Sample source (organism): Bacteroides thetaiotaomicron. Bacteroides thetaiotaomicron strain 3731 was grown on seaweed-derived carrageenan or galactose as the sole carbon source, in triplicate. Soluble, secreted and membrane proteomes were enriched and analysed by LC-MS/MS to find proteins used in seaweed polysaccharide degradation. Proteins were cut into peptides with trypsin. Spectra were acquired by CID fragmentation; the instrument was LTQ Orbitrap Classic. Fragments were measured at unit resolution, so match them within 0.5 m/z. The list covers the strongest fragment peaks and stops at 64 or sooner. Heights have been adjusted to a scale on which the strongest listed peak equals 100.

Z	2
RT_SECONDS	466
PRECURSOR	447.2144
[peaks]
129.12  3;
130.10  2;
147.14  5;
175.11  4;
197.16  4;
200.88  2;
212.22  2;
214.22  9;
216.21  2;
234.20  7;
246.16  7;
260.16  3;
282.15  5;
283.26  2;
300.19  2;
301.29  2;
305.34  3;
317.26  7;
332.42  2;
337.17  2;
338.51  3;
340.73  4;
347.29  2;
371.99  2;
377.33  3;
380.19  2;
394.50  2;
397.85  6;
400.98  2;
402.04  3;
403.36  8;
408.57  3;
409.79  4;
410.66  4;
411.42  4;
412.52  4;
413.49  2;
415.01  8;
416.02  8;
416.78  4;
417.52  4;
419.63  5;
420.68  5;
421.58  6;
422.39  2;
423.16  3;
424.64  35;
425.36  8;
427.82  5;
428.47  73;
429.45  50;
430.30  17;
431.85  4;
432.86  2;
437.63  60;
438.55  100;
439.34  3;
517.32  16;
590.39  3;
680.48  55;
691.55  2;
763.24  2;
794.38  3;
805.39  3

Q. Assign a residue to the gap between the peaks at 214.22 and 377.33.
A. The match is tyrosine (Y): gap 163.11, residue mass 163.06.

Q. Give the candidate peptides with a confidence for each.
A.
1. VNYNNNR - very likely

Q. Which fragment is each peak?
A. 438.55: precursor-H2O 2+ | 680.48: y5 | 517.32: y4 | 214.22: b2 | 403.36: y3 | 175.11: y1 | 197.16: b2-NH3 | 377.33: b3 | 794.38: y6